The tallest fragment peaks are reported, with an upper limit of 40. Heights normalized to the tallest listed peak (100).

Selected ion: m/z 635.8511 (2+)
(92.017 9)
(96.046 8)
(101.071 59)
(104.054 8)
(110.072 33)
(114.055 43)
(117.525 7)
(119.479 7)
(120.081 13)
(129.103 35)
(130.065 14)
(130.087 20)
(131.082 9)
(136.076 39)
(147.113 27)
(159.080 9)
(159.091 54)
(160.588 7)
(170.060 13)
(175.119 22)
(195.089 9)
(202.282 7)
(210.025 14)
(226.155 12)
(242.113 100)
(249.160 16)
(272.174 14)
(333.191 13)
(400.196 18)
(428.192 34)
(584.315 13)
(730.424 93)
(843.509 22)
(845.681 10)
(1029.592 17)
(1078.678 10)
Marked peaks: 101.071 immonium Q; 114.055 b1; 129.103 y1-H2O; 130.087 y1-NH3; 147.113 y1; 159.091 immonium W; 226.155 internal-PK; 242.113 b2; 333.191 y2; 400.196 a3; 428.192 b3; 584.315 internal-PKTAW; 730.424 y6; 843.509 y7; 1029.592 y8
Call: (+42.01)-AQWIPKTAWK, high
Mass error: +0.5 ppm
Share of listed intensity explained: 67%
Cleavages seen: 6 of 9
Measured neutral mass: 1269.688 Da
Order not fixed by the main ion series: P5-A8

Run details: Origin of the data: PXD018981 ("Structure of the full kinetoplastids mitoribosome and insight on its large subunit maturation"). The study covers Leishmania tarentolae and Trypanosoma cruzi cruzi. Which instrument? Q Exactive.